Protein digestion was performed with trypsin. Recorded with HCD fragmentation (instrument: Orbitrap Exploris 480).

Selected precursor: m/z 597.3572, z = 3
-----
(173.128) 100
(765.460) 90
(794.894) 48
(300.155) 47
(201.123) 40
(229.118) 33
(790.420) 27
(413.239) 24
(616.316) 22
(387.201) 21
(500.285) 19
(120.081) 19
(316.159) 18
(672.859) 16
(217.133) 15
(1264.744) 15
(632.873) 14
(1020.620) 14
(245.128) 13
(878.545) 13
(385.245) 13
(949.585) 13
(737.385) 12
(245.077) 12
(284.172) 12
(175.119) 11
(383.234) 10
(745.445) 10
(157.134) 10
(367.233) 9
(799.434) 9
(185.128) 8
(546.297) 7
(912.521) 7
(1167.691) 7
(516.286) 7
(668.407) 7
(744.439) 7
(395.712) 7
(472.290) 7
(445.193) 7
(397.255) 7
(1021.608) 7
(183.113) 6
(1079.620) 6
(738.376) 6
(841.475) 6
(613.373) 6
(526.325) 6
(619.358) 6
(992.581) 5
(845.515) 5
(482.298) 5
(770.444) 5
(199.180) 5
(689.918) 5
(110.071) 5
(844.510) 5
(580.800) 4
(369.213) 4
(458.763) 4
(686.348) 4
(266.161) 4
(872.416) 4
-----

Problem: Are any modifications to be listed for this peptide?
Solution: No, none.

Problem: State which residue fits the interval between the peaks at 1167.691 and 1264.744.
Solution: They sit 97.053 apart, and that matches proline (P) (residue mass 97.053).

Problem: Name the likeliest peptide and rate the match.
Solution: LDAIIPFAALPTAVIHK, very high

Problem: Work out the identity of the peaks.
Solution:
| m/z | ion |
|---|---|
| 765.460 | y7 |
| 300.155 | b3 |
| 201.123 | a2 |
| 229.118 | b2 |
| 413.239 | b4 |
| 387.201 | int. PFAA |
| 500.285 | int. PFAAL |
| 120.081 | imm F |
| 217.133 | int. PF-28 |
| 1264.744 | y12 |
| 632.873 | y12^2+ |
| 1020.620 | y10 |
| 245.128 | int. PF |
| 878.545 | y8 |
| 385.245 | a4 |
| 949.585 | y9 |
| 284.172 | y2 |
| 383.234 | y7^2+ |
| 157.134 | int. AI-28 |
| 185.128 | int. AI |
| 912.521 | b9 |
| 1167.691 | y11 |
| 668.407 | y6 |
| 397.255 | y3 |
| 841.475 | b8 |
| 526.325 | b5 |
| 619.358 | int. PTAVIH |
| 482.298 | int. PTAVI |
| 770.444 | b7 |
| 110.071 | imm H |
| 369.213 | int. PTAV |
| 266.161 | y2-18 |

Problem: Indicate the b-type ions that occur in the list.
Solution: b2, b3, b4, b5, b7, b8 and b9.

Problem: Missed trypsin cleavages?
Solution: It has none.

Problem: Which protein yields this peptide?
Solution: ATP-dependent Clp protease ATP-binding subunit (clpA, Q1MH62, Rhizobium johnstonii), residues 660 to 676 (shared; other genes: 6).

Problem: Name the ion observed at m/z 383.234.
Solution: m/z 383.234 is assigned as y7^2+, that is, the last 7 residues (PTAVIHK), charge 2+.